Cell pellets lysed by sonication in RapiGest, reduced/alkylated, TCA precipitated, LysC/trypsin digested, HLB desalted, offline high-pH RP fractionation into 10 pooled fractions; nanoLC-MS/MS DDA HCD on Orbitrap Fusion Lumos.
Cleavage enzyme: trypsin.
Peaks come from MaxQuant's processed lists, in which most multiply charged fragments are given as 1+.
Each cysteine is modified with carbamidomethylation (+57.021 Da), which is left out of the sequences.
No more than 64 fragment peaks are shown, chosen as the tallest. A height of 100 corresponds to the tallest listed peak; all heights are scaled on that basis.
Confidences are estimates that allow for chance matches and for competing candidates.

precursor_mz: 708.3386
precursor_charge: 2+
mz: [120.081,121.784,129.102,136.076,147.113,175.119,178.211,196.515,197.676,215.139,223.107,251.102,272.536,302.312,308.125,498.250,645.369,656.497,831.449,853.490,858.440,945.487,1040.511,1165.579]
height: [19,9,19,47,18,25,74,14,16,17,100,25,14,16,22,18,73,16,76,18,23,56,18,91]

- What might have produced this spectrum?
  SYGYNWLQQTR [99%]

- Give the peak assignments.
  136.08: immonium Y
175.12: y1
223.11: a2
251.10: b2
308.13: b3
645.37: y5
831.45: y6
945.49: y7
1165.58: y9

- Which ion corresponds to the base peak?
  The peak at m/z 223.107 belongs to a2, i.e. the first 2 residues (SY), charge 1+, minus CO.

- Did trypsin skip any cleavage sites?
  No missed cleavages.

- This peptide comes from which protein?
  Uncharacterized protein LOC113502410 (LOC113502410, A0A7E5WGD7, Trichoplusia ni), residues 203 to 213.